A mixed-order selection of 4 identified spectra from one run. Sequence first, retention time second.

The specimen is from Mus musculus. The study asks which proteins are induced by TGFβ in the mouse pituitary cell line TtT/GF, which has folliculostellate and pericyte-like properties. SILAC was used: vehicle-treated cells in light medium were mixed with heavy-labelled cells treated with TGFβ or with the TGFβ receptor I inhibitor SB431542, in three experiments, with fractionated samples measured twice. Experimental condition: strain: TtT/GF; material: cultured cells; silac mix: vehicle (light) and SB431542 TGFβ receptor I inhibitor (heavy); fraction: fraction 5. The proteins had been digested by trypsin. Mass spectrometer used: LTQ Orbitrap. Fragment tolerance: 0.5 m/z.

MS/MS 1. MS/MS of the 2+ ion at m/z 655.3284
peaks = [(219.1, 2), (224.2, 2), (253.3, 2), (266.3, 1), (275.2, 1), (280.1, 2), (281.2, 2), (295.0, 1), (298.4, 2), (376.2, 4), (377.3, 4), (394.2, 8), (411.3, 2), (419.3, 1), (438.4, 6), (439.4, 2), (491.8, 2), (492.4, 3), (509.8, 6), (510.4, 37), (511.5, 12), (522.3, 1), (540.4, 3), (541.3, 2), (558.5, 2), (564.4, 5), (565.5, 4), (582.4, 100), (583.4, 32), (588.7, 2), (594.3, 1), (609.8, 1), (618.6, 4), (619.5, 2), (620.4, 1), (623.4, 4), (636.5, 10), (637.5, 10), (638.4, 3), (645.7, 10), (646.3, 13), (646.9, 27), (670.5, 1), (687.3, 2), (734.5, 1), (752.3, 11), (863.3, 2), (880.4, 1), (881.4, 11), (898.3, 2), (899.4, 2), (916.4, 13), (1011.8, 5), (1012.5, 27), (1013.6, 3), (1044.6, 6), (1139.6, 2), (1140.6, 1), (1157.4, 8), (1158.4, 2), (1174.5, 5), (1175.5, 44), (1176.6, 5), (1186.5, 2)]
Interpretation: K(+6)YMEENDQLK(+6) (99%)
Peak annotations: y3 = 394.2; b3-H2O = 411.3; b4-H2O = 540.4; b4 = 558.5; y5 = 623.4; precursor-H2O(2+) = 646.3; b5 = 687.3; y6 = 752.3; y7 = 881.4; b7-H2O = 898.3; b7 = 916.4; y8 = 1012.5; y8 isotope = 1013.6; b8 = 1044.6; y9 = 1175.5; y9 isotope = 1176.6
Eluted at 23.0 min

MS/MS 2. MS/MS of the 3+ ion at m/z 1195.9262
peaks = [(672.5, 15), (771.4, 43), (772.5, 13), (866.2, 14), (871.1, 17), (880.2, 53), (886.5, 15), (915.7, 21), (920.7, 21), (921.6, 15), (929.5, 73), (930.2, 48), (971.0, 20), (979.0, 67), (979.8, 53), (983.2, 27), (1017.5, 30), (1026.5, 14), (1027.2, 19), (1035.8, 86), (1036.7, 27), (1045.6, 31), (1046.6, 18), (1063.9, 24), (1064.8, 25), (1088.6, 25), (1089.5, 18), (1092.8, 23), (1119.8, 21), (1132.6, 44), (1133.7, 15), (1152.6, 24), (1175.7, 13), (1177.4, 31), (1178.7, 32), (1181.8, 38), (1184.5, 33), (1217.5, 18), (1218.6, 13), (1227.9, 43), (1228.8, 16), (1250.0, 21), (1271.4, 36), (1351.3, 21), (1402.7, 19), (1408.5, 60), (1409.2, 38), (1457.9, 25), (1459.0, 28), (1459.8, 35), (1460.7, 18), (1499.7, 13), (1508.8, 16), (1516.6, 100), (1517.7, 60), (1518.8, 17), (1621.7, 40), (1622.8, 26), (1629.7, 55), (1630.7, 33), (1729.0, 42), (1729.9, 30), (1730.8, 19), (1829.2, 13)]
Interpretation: TER(+6)PVNSAALSPNYDHVVLGGGQEAMDVTTTSTR(+6) (99%)
Peak annotations: b13(2+) or y6 = 672.5; y7 = 771.4; y7 isotope = 772.5; b16(2+) = 880.2; y8 = 886.5; b17(2+) = 929.5; b18(2+) = 979.0; y19(2+) = 983.2; y9 = 1017.5; b19-H2O(2+) = 1026.5; b19(2+) = 1035.8; b10 = 1045.6; b10 isotope = 1046.6; b20(2+) = 1063.9; y10 = 1088.6; y10 isotope = 1089.5; b21(2+) = 1092.8; b11 = 1132.6; b11 isotope = 1133.7; y11 = 1217.5; y11 isotope = 1218.6; y23(2+) = 1227.9; b24(2+) = 1250.0; y24(2+) = 1271.4; y13 = 1402.7; b27(2+) = 1408.5; b28(2+) = 1457.9; y14 = 1459.8; y14 isotope = 1460.7; y15 = 1516.6; y15 isotope = 1517.7; b15 = 1621.7; b15 isotope = 1622.8; y16 = 1629.7; y16 isotope = 1630.7
Eluted at 62.2 min

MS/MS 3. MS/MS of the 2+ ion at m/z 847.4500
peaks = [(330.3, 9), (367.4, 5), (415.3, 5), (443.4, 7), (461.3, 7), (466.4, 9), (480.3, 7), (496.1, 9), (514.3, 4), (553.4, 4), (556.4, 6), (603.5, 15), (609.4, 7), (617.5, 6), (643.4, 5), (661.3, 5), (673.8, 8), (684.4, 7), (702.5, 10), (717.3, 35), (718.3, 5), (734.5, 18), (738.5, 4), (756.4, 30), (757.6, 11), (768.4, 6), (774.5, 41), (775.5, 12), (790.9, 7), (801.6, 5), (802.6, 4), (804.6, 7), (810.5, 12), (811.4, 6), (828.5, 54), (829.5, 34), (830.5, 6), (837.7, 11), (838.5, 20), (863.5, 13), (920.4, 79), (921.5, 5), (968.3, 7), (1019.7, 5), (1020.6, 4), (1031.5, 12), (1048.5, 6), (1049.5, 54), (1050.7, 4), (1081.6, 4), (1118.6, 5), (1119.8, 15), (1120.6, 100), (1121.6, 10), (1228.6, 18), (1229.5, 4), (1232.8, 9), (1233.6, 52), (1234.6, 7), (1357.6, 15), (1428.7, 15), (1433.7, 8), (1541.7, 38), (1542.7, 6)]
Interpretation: IFSIIAEGEMHEAIK(+6) (99%)
Peak annotations: b3-H2O = 330.3; b4-H2O = 443.4; b4 = 461.3; y4 = 466.4; b5-H2O = 556.4; y5 = 603.5; y12(2+) = 673.8; y13(2+) or y6-NH3 = 717.3; y6 = 734.5; b7-H2O = 756.4; b7-H2O isotope = 757.6; b7 = 774.5; b7 isotope = 775.5; y14(2+) = 790.9; precursor-H2O(2+) = 838.5; y7 = 863.5; y8 = 920.4; y8 isotope = 921.5; y9-H2O = 1031.5; y9 = 1049.5; y9 isotope = 1050.7; y10 = 1120.6; y10 isotope = 1121.6; b11 = 1228.6; b11 isotope = 1229.5; y11 = 1233.6; y11 isotope = 1234.6; b12 = 1357.6; b13 = 1428.7; y13 = 1433.7; b14 = 1541.7; b14 isotope = 1542.7
Eluted at 65.8 min

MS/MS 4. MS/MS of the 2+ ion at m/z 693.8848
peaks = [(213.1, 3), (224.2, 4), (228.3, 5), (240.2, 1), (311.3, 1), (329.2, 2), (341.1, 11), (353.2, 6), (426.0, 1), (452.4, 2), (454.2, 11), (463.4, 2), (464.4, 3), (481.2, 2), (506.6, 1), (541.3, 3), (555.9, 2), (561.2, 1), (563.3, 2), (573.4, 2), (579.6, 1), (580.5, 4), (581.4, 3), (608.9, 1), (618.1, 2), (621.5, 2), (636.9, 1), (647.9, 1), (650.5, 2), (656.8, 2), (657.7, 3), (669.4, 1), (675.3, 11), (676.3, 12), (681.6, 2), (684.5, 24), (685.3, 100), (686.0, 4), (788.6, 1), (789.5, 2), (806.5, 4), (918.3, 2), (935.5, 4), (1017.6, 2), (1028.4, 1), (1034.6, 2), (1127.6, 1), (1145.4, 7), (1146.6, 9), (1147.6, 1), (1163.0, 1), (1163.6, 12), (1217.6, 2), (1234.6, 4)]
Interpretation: QISSLR(+6)DEVEAK(+6) (99%)
Peak annotations: y3 = 353.2; precursor-H2O(2+) = 685.3; b7 = 806.5; b8 = 935.5; b9 = 1034.6; b10-NH3 = 1146.6; b10-NH3 isotope = 1147.6; b10 = 1163.6; b11 = 1234.6
Eluted at 27.4 min